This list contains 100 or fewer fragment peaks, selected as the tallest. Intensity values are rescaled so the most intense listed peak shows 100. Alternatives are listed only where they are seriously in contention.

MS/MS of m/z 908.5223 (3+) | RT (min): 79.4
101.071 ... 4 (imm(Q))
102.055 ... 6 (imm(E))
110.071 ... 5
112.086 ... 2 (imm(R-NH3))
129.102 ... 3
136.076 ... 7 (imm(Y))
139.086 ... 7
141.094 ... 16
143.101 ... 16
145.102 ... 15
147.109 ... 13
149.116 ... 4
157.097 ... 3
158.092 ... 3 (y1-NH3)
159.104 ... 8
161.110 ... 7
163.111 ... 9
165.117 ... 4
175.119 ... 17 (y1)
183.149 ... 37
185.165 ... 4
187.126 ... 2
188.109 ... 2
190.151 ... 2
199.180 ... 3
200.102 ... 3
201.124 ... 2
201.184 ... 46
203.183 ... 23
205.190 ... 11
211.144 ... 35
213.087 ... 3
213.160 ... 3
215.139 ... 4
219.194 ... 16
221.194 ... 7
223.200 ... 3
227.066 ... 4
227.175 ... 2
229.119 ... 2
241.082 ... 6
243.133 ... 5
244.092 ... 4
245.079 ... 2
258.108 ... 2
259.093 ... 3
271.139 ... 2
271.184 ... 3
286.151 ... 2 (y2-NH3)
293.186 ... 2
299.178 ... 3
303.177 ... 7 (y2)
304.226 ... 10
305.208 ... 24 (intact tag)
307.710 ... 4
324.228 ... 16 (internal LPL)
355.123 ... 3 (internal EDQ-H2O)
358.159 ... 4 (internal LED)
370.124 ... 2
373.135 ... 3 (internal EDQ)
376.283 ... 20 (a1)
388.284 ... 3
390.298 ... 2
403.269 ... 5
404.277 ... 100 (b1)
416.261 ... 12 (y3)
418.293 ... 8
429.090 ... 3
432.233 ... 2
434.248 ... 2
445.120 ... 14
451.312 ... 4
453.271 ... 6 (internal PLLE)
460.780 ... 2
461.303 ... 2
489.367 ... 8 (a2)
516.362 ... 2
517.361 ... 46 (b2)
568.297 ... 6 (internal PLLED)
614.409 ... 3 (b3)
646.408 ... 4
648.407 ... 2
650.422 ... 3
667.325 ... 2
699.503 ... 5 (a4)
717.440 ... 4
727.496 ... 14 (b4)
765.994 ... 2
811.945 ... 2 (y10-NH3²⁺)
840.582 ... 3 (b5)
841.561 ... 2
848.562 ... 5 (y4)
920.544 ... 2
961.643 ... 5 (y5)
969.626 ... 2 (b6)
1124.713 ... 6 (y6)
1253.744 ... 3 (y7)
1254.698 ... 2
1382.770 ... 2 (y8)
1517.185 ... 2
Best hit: (itraq8)-VLPLLEDQEEEYLK(itraq8)LQR, 99%
Modifications: an iTRAQ 8-plex tag on the N-terminus and an iTRAQ 8-plex tag on K14
Precursor error: +3.1 ppm
Matched intensity: 43%
Bond coverage: 14 of 16
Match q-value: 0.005
Precursor neutral mass: 2722.545 Da
Order not shown by the fragments: D7-E9

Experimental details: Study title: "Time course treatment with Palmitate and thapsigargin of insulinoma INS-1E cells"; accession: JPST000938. The sample was obtained from Rattus rattus. Sample conditions: material: INS-1E insulinoma cells; strain: INS-1E. The digesting enzyme was trypsin. Instrument: LTQ Orbitrap Velos; fragmentation: HCD.